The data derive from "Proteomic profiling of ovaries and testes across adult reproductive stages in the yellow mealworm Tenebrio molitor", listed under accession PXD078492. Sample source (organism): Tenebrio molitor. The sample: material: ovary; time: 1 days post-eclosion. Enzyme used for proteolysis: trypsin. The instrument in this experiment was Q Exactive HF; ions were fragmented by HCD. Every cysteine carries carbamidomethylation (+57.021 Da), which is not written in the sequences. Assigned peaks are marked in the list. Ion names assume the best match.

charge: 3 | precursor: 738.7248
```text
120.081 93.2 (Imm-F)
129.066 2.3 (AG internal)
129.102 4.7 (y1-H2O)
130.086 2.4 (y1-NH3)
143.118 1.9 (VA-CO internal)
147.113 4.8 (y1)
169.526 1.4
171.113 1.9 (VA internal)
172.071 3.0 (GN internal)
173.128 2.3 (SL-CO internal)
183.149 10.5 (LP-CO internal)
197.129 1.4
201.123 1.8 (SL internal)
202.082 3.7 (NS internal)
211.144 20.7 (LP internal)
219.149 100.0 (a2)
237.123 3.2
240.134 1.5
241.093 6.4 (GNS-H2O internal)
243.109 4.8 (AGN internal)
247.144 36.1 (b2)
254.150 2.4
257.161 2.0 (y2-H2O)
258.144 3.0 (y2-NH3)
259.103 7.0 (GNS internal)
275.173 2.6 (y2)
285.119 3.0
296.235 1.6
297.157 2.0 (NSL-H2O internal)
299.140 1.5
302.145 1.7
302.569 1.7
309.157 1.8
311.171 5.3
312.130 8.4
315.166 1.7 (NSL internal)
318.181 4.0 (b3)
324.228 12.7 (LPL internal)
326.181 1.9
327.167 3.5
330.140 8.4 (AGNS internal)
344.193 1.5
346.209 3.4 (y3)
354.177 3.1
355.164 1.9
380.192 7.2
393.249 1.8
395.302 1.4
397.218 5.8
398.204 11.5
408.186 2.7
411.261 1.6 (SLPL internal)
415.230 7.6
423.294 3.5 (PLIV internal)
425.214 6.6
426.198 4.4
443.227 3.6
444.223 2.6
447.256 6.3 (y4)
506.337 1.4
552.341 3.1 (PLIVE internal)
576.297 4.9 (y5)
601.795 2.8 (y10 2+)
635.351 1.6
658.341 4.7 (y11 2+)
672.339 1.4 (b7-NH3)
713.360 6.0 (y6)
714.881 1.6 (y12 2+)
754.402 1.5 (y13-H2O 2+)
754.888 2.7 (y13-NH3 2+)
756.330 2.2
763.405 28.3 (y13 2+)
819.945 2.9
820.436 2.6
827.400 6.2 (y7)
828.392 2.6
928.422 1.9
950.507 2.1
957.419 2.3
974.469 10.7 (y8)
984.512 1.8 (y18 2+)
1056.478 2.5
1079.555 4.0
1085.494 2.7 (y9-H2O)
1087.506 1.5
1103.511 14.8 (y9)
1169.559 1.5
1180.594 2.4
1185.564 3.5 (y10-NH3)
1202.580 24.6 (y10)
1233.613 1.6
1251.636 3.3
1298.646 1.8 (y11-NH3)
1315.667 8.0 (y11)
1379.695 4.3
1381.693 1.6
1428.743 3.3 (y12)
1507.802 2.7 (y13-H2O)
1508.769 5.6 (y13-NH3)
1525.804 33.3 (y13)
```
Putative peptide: FVAGNSLPLIVEFNHETAQK, probability 99%
Chemical formula: C101H156N26O30 | Explained intensity: 79% | Bond coverage: 15 of 19 | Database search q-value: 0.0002 | Order not fixed by the main ion series: F1-V2, G4-L7